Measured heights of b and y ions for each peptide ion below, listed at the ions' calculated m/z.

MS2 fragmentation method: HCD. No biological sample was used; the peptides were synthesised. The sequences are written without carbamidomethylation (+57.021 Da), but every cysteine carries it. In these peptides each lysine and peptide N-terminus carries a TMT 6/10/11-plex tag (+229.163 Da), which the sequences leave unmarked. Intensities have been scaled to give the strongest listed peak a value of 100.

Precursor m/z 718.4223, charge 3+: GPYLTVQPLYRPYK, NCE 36
#1 (287.192, 44.0) b1
#2 (318.700, 8.0) y3 2+
#3 (376.276, 100.0) y1
#4 (396.750, 8.0) y4 2+
#5 (539.339, 24.0) y2
#6 (547.308, 36.0) b3
#7 (583.350, 28.0) y7 2+
#8 (636.392, 100.0) y3
#9 (647.379, 16.0) y8 2+
#10 (660.392, 44.0) b4
#11 (696.914, 36.0) y9 2+
#12 (747.438, 36.0) y10 2+
#13 (759.438, 20.0) b11 2+
#14 (761.440, 56.0) b5
#15 (792.493, 8.0) y4
#16 (803.980, 20.0) y11 2+
#17 (860.508, 40.0) b6
#18 (885.511, 8.0) y12 2+
#19 (889.496, 8.0) b13 2+
#20 (934.038, 64.0) y13 2+
#21 (955.556, 8.0) y5
#22 (988.567, 56.0) b7
#23 (1165.693, 72.0) y7
#24 (1293.752, 28.0) y8
#25 (1392.820, 12.0) y9
#26 (1493.868, 24.0) y10

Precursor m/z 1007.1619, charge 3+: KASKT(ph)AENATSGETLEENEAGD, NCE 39
#1 (134.045, 57.7) y1
#2 (191.066, 81.4) y2
#3 (262.103, 42.4) y3
#4 (294.218, 18.6) b1 2+
#5 (551.881, 95.0) b4 2+
#6 (587.428, 100.0) b1
#7 (658.465, 50.9) b2
#8 (742.428, 67.8) b7 2+
#9 (799.450, 42.4) b8 2+
#10 (834.968, 30.5) b9 2+
#11 (1022.040, 64.4) b13 2+

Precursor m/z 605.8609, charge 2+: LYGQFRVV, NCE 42
#1 (118.086, 7.0) y1
#2 (217.155, 16.0) y2
#3 (343.254, 87.0) b1
#4 (373.256, 13.0) y3
#5 (497.787, 42.0) b6 2+
#6 (506.318, 59.0) b2
#7 (520.324, 10.0) y4
#8 (547.321, 6.0) b7 2+
#9 (563.339, 55.0) b3
#10 (648.383, 4.0) y5
#11 (691.398, 100.0) b4
#12 (705.404, 20.0) y6
#13 (838.466, 27.0) b5
#14 (868.468, 36.0) y7

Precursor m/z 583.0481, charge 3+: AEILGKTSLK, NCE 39
#1 (301.207, 47.0) b1
#2 (376.276, 65.0) y1
#3 (430.250, 100.0) b2
#4 (489.360, 24.0) y2
#5 (517.852, 10.0) y5 2+
#6 (535.852, 29.0) b6 2+
#7 (543.334, 63.0) b3
#8 (546.363, 59.0) y6 2+
#9 (576.392, 39.0) y3
#10 (586.376, 22.0) b7 2+
#11 (602.905, 59.0) y7 2+
#12 (629.892, 28.0) b8 2+
#13 (656.418, 37.0) b4
#14 (659.447, 51.0) y8 2+
#15 (677.440, 50.0) y4
#16 (686.434, 19.0) b9 2+
#17 (713.440, 12.0) b5
#18 (723.968, 43.0) y9 2+
#19 (1091.719, 9.0) y6
#20 (1204.803, 5.0) y7

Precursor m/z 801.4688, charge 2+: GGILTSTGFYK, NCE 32
#1 (287.192, 19.0) b1
#2 (344.213, 46.0) b2
#3 (376.276, 78.0) y1
#4 (457.297, 100.0) b3
#5 (539.339, 57.0) y2
#6 (570.381, 97.0) b4
#7 (671.429, 55.0) b5
#8 (686.407, 23.0) y3
#9 (743.429, 49.0) y4
#10 (758.461, 33.0) b6
#11 (844.477, 40.0) y5
#12 (859.509, 28.0) b7
#13 (916.530, 33.0) b8
#14 (931.509, 71.0) y6
#15 (1032.556, 87.0) y7
#16 (1063.599, 49.0) b9
#17 (1145.640, 69.0) y8
#18 (1226.662, 29.0) b10
#19 (1258.724, 7.0) y9
#20 (1315.746, 13.0) y10

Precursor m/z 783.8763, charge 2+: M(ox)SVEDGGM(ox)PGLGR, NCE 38
#1 (175.119, 54.8) y1
#2 (232.140, 14.3) y2
#3 (345.224, 11.9) y3
#4 (377.206, 31.0) b1
#5 (402.246, 4.8) y4
#6 (464.238, 16.7) b2
#7 (499.299, 100.0) y5
#8 (502.727, 9.5) y10 2+
#9 (563.306, 14.3) b3
#10 (692.349, 9.5) b4
#11 (760.377, 42.8) y8
#12 (807.376, 28.6) b5
#13 (864.397, 4.8) b6
#14 (875.404, 7.1) y9
#15 (921.419, 19.0) b7
#16 (1004.447, 35.7) y10
#17 (1068.454, 9.5) b8
#18 (1103.515, 14.3) y11
#19 (1190.547, 9.5) y12

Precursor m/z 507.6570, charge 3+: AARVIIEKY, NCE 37
#1 (182.081, 9.2) y1
#2 (264.676, 39.1) b3 2+
#3 (301.207, 12.6) b1
#4 (314.211, 6.9) b4 2+
#5 (370.753, 8.0) b5 2+
#6 (372.244, 13.8) b2
#7 (427.295, 6.9) b6 2+
#8 (491.816, 36.8) b7 2+
#9 (528.346, 5.7) b3
#10 (539.339, 63.2) y2
#11 (575.363, 2.3) y7 2+
#12 (610.882, 4.6) y8 2+
#13 (668.382, 100.0) y3
#14 (740.498, 8.0) b5
#15 (781.466, 81.6) y4
#16 (853.582, 6.9) b6
#17 (894.550, 28.7) y5
#18 (982.625, 18.4) b7
#19 (993.618, 14.9) y6

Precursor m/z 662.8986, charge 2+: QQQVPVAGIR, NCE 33
#1 (175.119, 49.0) y1
#2 (345.224, 5.0) y3
#3 (358.229, 49.0) b1
#4 (416.262, 6.0) y4
#5 (486.287, 25.0) b2
#6 (612.383, 58.0) y6
#7 (614.346, 59.0) b3
#8 (711.451, 18.0) y7
#9 (713.414, 100.0) b4
#10 (839.510, 25.0) y8
#11 (909.536, 21.0) b6
#12 (967.568, 53.0) y9
#13 (980.573, 17.0) b7
#14 (1037.594, 29.0) b8
#15 (1150.678, 20.0) b9

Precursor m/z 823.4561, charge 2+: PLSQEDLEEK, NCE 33
#1 (327.223, 6.0) b1
#2 (376.276, 98.0) y1
#3 (440.307, 74.0) b2
#4 (505.318, 70.0) y2
#5 (527.339, 43.0) b3
#6 (634.361, 28.0) y3
#7 (655.398, 24.0) b4
#8 (747.445, 100.0) y4
#9 (784.440, 31.0) b5
#10 (862.472, 29.0) y5
#11 (899.467, 90.0) b6
#12 (991.515, 21.0) y6
#13 (1012.551, 13.0) b7
#14 (1119.573, 13.0) y7
#15 (1141.594, 21.0) b8
#16 (1206.605, 28.0) y8
#17 (1270.636, 15.0) b9
#18 (1319.689, 6.0) y9

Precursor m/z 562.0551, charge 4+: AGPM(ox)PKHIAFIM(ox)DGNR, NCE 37
#1 (120.081, 21.1) immonium F
#2 (175.119, 28.4) y1
#3 (289.162, 2.1) y2
#4 (301.207, 7.4) b1
#5 (304.626, 3.2) y5 2+
#6 (346.183, 88.4) y3
#7 (358.229, 71.6) b2
#8 (361.169, 3.2) y6 2+
#9 (398.567, 100.0) b7 3+
#10 (436.262, 37.9) b8 3+
#11 (459.941, 62.1) b9 3+
#12 (461.210, 34.7) y4
#13 (508.964, 25.3) b10 3+
#14 (528.817, 77.9) b6 2+
#15 (546.658, 6.3) b11 3+
#16 (597.347, 44.2) b7 2+
#17 (602.317, 24.2) b4
#18 (608.246, 32.6) y5
#19 (653.889, 4.2) b8 2+
#20 (689.407, 7.4) b9 2+
#21 (721.330, 13.7) y6
#22 (762.942, 7.4) b10 2+
#23 (822.448, 3.2) y12 2+
#24 (868.398, 22.1) y7
#25 (939.435, 33.7) y8
#26 (1052.519, 5.3) y9

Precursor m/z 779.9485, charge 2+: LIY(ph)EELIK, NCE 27
#1 (343.254, 47.0) b1
#2 (376.276, 100.0) y1
#3 (456.338, 25.0) b2
#4 (489.360, 26.0) y2
#5 (602.444, 10.0) y3
#6 (699.368, 9.0) b3
#7 (828.411, 10.0) b4
#8 (860.529, 5.0) y5
#9 (957.453, 17.0) b5
#10 (1070.537, 17.0) b6
#11 (1103.559, 12.0) y6
#12 (1183.621, 24.0) b7
#13 (1216.643, 24.0) y7

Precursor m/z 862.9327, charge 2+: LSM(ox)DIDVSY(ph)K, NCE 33
#1 (343.254, 70.0) b1
#2 (376.276, 68.0) y1
#3 (430.286, 30.0) b2
#4 (577.322, 7.0) b3
#5 (619.305, 16.0) y2
#6 (692.349, 40.0) b4
#7 (706.337, 49.0) y3
#8 (805.406, 100.0) y4
#9 (920.433, 60.0) y5
#10 (1019.528, 7.0) b7
#11 (1033.517, 40.0) y6
#12 (1148.544, 12.0) y7
#13 (1349.590, 4.0) b9
#14 (1382.611, 8.0) y9

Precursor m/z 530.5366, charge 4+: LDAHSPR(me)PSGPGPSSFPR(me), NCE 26
#1 (189.135, 2.0) y1
#2 (260.648, 1.0) y4 2+
#3 (286.187, 13.0) y2
#4 (333.692, 32.0) b4 2+
#5 (352.690, 73.0) y6 2+
#6 (377.208, 37.0) b5 2+
#7 (421.233, 7.0) b10 3+
#8 (429.727, 10.0) y8 2+
#9 (433.256, 12.0) y3
#10 (453.584, 2.0) b11 3+
#11 (458.281, 45.0) b2
#12 (472.591, 47.0) b12 3+
#13 (504.942, 5.0) b13 3+
#14 (510.793, 2.0) b7 2+
#15 (520.288, 37.0) y4
#16 (529.318, 16.0) b3
#17 (530.943, 12.0) y15 3+
#18 (533.953, 18.0) b14 3+
#19 (554.622, 51.0) y16 3+
#20 (562.964, 2.0) b15 3+
#21 (602.835, 1.0) b9 2+
#22 (607.320, 34.0) y5
#23 (631.346, 50.0) b10 2+
#24 (666.377, 2.0) b4
#25 (683.865, 40.0) y13 2+
#26 (704.373, 14.0) y6
#27 (708.383, 100.0) b12 2+
#28 (727.381, 32.0) y14 2+
#29 (761.394, 15.0) y7
#30 (800.426, 2.0) b14 2+
#31 (843.942, 2.0) b15 2+

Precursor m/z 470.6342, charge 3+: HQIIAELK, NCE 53
#1 (184.118, 27.0) b1 2+
#2 (248.147, 31.0) b2 2+
#3 (367.229, 100.0) b1
#4 (376.276, 27.0) y1
#5 (489.360, 9.0) y2
#6 (495.288, 43.0) b2
#7 (608.372, 4.0) b3
#8 (618.402, 2.0) y3
#9 (689.440, 2.0) y4